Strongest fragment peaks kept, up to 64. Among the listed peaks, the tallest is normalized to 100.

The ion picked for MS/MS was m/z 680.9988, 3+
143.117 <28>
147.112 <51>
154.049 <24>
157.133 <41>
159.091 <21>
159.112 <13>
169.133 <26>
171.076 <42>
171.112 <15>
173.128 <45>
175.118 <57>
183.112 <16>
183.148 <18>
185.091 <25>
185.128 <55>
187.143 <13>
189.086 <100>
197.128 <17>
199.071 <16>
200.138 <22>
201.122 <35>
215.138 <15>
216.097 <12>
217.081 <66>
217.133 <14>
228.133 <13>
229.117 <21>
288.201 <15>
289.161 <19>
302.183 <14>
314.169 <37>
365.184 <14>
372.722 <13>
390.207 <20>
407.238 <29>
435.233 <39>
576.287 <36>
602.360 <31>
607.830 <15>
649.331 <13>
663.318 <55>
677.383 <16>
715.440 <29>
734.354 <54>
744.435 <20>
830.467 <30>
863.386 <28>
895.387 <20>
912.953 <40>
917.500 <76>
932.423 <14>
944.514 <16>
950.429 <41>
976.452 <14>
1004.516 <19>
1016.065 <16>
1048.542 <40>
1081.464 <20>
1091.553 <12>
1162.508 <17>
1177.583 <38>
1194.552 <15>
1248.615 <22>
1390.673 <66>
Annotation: 159.091 is imm W; 175.118 is y1; 189.086 is a2; 199.071 is b2-H2O; 217.081 is b2; 390.207 is y3; 435.233 is internal PSLH; 576.287 is y4; 663.318 is y5; 734.354 is y6; 912.953 is y16 2+; 932.423 is y8-H2O; 950.429 is y8; 1081.464 is y9; 1091.553 is b10; 1194.552 is y10; 1390.673 is y12
Match: SEPSLHPVLMSEASWNTR
Confidence: 99%
Other possibilities: none found
Modifications: none
Formula: C88H137N25O29S
Precursor mass error: +0.5 ppm
Intensity explained: 37%
Backbone bonds with an ion: 10 of 17
Source protein: Actin-like protein 6A (ACTL6A, A0A671YZZ8)
Protein's organism: Sparus aurata

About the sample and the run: organism=Sparus aurata. Sample details: material: skin mucus; treatment: hypoxia. Protease used: trypsin. The instrument was Q Exactive.